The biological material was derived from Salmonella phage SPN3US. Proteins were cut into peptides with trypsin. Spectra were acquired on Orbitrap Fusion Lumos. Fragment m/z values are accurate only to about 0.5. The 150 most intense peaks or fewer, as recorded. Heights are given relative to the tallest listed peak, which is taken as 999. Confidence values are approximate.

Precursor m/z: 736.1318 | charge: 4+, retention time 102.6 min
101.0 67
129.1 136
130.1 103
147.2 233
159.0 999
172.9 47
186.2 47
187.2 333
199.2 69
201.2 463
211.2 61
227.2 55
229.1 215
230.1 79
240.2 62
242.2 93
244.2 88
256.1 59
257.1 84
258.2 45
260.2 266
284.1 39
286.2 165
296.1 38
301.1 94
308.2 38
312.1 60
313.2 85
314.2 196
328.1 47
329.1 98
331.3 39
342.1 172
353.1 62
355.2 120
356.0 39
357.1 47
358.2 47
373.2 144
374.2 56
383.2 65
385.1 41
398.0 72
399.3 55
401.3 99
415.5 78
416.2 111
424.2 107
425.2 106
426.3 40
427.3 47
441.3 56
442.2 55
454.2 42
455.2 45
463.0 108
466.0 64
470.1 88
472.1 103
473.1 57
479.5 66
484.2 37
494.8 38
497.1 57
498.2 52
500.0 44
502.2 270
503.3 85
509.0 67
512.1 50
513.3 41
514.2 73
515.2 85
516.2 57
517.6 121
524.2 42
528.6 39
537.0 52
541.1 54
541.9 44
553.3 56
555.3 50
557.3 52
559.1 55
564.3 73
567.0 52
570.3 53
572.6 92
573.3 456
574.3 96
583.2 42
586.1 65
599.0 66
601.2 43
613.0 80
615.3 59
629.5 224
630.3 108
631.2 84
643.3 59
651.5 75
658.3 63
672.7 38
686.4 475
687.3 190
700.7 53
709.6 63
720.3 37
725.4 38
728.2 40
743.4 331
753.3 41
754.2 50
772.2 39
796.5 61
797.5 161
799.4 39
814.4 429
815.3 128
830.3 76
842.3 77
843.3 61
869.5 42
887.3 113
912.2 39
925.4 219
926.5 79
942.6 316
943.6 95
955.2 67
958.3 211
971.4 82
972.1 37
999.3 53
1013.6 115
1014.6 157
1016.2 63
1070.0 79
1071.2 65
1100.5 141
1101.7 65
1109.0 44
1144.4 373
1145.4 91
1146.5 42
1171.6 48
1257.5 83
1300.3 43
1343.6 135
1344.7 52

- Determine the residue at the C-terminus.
  K (lysine).

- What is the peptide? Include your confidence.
  SVNDVKEDEQILDIGDASAQQLAEILK
How sure: 99%

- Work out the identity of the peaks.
  y1 (147.2), y2 (260.2), y3 (373.2), y4 (502.2), y5 (573.3), y6 (686.4), y7 (814.4), y8 (942.6), y9 (1013.6), y10 (1100.5), y11 (1171.6), y13 (1343.6), b3 (301.1), b4 (416.2), b5 (515.2), b6 (643.3), b7 (772.2), b8 (887.3), b10 (1144.4), b10^2+ (572.6), b11 (1257.5), b11^2+ (629.5), b13^2+ (743.4), y1-H2O (129.1), y2-H2O (242.2), y3-H2O (355.2), y4-H2O (484.2), y5-H2O (555.3), y7-NH3 (797.5), y8-NH3 (925.4), b3-NH3 (284.1), b4-H2O (398.0), b5-H2O (497.1), b9-NH3 (999.3), a2 (159.0), b2 or y3^2+ (187.2), y3-H2O 13C (356.0), y4 13C (503.3), y5 13C (574.3), y6 13C (687.3), y7 13C (815.3), y8-NH3 13C (926.5), y8 13C (943.6), y10 13C (1101.7), b10 13C (1145.4), y13 13C (1344.7)

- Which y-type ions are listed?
  y1, y2, y3, y4, y5, y6, y7, y8, y9, y10, y11 and y13.

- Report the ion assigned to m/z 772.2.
  Identity of m/z 772.2: b7 - the first 7 residues (SVNDVKE), charge 1+.

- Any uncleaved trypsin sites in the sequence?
  Number missed: 1, directly after K6.